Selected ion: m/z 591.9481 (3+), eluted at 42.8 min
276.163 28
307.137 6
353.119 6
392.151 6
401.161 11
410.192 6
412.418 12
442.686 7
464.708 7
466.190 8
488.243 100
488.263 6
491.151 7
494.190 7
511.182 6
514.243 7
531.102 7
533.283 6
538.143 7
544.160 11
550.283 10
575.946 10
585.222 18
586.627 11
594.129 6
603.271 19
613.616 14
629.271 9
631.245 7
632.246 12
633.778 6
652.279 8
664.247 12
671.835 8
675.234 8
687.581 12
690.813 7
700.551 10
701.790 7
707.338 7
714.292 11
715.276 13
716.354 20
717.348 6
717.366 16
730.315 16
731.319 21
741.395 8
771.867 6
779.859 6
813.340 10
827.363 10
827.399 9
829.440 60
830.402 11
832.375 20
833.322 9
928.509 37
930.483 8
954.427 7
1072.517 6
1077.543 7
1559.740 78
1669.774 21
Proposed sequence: NTSENYHVLLDPDTR, probability 99%
Modified residues: none; Calculated mass: 1772.8329 Da; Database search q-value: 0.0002; Measured neutral mass: 1772.822 Da
Explained peaks: 488.243 is y4+; 829.440 is y7+; 928.509 is y8+; 276.163 is y2+; 716.354 is y6+; 603.271 is y5+; 830.402 is y14++; 671.835 is y11++; 533.283 is y9++

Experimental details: Proteins were cut into peptides with trypsin. MS instrument: timsTOF Pro.